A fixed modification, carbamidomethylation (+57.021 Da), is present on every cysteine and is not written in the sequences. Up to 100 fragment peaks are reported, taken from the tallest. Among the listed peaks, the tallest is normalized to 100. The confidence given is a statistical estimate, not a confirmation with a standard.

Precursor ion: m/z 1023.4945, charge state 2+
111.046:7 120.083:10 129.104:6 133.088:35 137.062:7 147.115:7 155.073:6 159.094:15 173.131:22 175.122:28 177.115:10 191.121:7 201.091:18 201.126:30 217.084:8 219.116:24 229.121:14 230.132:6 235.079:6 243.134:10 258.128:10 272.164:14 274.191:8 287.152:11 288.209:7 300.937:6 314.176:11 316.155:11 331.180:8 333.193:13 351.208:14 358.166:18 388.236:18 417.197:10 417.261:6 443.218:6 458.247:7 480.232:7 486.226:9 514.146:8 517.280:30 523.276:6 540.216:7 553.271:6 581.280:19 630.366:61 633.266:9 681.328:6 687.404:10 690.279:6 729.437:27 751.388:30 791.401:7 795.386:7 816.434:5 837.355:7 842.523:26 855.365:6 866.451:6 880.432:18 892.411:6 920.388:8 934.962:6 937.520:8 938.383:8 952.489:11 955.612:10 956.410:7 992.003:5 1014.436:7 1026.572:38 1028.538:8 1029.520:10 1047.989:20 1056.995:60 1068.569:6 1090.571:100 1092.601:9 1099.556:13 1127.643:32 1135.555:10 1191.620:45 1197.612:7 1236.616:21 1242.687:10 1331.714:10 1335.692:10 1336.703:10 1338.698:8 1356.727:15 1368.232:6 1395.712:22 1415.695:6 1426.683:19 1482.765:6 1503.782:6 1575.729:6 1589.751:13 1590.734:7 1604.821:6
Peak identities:
1090.571 y10
1191.620 y11
1026.572 y10-CH4SO
751.388 y7
201.126 b2
175.122 y1
173.131 a2
1395.712 y13
581.280 y5
880.432 y8
272.164 internal-GLT
333.193 y3
316.155 b3
120.083 F immonium
1331.714 y13-CH4SO
486.226 b5-H2O
633.266 b6-H2O
1338.698 y12
480.232 y4
837.355 b8-H2O
956.410 b9
855.365 b8
816.434 y8-CH4SO
Hits:
* SLDTSM(+15.99)GFTPLEGLTM(+15.99)GTR 0.99
Modified residues: oxidation on M6 and oxidation on M16; Chemical formula: C85H140N22O32S2; Calculated mass: 2044.9445 Da; Explained intensity: 34%; Backbone bonds with an ion: 12 of 18; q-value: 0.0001; Order taken from the database: S1-L2, T4-M6, P10-L11, G13-L14, G17-T18
Apparently also in the isolation window: AEIETM(+15.99)NDGDILVLENVR, charge 2, m/z 1024.02; its peaks: b2 201.091, y2 274.191, b3 314.176, y3 388.236, b4 443.218, y4 517.280, y5 630.366, y6 729.437, y7 842.523, y8 955.612, y11 1242.687, y12 1356.727, y14 1604.821

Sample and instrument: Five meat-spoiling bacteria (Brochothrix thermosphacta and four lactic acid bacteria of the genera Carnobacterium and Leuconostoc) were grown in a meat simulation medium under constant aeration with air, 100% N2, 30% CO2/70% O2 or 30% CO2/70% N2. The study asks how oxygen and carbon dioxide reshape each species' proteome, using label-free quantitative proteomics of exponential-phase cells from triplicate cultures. Experimental condition: material: bacterial cells; medium: meat simulation medium; time: exponential growth phase. The digestion used trypsin. Fragmentation by HCD; spectra measured on Q Exactive HF-X.